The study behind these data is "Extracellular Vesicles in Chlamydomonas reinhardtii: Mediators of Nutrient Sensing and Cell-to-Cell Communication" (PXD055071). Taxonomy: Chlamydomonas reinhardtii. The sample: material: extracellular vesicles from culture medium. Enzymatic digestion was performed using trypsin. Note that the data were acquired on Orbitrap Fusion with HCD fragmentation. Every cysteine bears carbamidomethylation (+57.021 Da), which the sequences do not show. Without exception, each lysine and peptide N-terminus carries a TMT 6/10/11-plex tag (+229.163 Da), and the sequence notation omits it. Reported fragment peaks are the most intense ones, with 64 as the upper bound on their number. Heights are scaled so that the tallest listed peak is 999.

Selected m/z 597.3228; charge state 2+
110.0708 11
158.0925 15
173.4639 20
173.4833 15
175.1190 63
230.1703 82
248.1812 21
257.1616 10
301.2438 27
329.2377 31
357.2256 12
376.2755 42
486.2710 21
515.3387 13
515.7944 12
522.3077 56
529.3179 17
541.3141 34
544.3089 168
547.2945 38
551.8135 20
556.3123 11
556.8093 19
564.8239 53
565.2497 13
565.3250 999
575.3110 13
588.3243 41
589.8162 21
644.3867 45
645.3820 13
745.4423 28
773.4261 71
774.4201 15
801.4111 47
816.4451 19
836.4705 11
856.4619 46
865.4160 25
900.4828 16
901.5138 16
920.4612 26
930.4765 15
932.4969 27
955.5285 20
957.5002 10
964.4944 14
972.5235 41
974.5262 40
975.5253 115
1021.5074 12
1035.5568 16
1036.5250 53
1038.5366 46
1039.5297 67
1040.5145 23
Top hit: VSVEEM(ox)VR
Confidence: fairly confident
Mass error: -1.2 ppm; Bonds covered: 6 of 7; Source protein: Peptidase C1A papain C-terminal domain-containing protein (CHLRE_17g697300v5, A0A2K3CNP0); Protein positions: 327-334; Precursor neutral mass: 1192.631 Da; Stretches of unproven order: S2-V3
Annotated peaks: 158.09 -> y1-NH3+; 175.12 -> y1+; 230.17 -> whole tag; 257.16 -> y2-NH3+; 301.24 -> a1+; 329.24 -> b1+; 357.23 -> y3-CH4SO+; 486.27 -> y4-CH4SO+; 515.34 -> b3+; 565.33 -> prec-CH4SO++; 588.32 -> prec-H2O++; 644.39 -> b4+; 773.43 -> b5+; 801.41 -> y7-CH4SO+; 856.46 -> b6-CH4SO+; 865.42 -> y7+; 920.46 -> b6+; 955.53 -> b7-CH4SO+